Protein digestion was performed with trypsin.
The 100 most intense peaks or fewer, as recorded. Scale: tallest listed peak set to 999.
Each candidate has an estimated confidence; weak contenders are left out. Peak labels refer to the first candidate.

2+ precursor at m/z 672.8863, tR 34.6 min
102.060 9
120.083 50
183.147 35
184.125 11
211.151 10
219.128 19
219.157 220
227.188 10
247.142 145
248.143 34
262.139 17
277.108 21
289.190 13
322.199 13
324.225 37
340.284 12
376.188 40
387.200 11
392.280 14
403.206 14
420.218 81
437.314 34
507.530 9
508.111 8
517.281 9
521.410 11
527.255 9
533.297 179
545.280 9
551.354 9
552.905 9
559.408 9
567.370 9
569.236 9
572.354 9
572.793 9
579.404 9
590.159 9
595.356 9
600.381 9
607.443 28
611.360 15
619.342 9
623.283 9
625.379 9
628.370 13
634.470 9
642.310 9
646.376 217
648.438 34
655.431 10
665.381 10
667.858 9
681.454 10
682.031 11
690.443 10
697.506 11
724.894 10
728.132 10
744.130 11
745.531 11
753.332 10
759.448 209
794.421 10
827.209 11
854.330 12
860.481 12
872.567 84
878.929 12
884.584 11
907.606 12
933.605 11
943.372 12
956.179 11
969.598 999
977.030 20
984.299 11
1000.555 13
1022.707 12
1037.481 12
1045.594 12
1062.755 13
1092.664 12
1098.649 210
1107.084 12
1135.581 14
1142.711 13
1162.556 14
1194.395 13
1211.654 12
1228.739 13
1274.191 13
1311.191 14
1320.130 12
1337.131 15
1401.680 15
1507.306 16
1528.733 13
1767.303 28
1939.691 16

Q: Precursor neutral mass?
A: 1343.758 Da, obtained as 2 × (m/z − 1.00728).

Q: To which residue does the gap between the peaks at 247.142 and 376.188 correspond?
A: A gap of 129.046 fits glutamate (E), residue mass 129.043.

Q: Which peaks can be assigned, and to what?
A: 262.139 -> y2 +DK | 533.297 -> y5 +LGT | 646.376 -> y6 +L | 759.448 -> y7 +L | 969.598 -> y9 +PI | 1098.649 -> y10 +E | 247.142 -> b2 +VF | 376.188 -> b3 +E | 628.370 -> y6-H2O | 324.225 -> internal-PIL | 437.314 -> internal-PILL | 120.083 -> imm. F | 248.143 -> b2 M+1

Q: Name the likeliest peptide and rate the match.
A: VFEPILLLGTDK, 0.98

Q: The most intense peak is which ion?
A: The peak at m/z 969.598 is y9: the last 9 residues (PILLLGTDK), charge 1+.

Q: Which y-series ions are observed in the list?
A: y2, y5, y6, y7, y9 and y10.

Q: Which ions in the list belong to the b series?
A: b2 and b3.